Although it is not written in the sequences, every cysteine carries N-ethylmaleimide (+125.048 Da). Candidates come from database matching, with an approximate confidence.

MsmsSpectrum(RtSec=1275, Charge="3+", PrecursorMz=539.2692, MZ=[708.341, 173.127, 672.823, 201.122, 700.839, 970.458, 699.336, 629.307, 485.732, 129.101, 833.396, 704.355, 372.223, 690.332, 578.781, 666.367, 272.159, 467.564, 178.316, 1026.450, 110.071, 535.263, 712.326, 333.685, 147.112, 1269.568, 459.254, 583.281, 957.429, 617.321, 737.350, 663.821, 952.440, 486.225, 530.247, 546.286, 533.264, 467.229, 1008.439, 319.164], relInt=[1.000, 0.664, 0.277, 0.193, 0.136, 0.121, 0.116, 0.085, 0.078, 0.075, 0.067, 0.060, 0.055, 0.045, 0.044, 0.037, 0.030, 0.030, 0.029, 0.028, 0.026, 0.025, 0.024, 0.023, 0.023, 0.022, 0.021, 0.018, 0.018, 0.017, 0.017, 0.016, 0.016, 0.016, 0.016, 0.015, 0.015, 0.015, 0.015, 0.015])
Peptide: SLASTSVHESASSPQK
Match confidence: 99%
Mass error: +0.5 ppm; Backbone bonds with an ion: 13 of 15; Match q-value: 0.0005; Specificity: one end was not made by the enzyme; Stretches of unproven order: S1-L2, P14-Q15
Peak annotations:
147.112 y1
372.223 y3
459.254 y4
546.286 y5
617.321 y6
704.355 y7
833.396 y8
970.458 y9
485.732 y9^2+
535.263 y10^2+
578.781 y11^2+
629.307 y12^2+
672.823 y13^2+
708.341 y14^2+
201.122 b2
272.159 b3
129.101 y1-H2O
952.440 y9-H2O
663.821 y13-H2O^2+
699.336 y14-H2O^2+
173.127 a2
533.264 p-H2O^3+
110.071 H immonium

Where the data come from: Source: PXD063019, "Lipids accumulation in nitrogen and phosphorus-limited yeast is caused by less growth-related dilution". Species listed for the study: Yarrowia lipolytica and Rhodotorula toruloides. Sample details: strain: IFO0880; material: cells; method: label-free data-dependent acquisition, Orbitrap Fusion Lumos. The digest was prepared with trypsin. MS/MS fragmentation: HCD.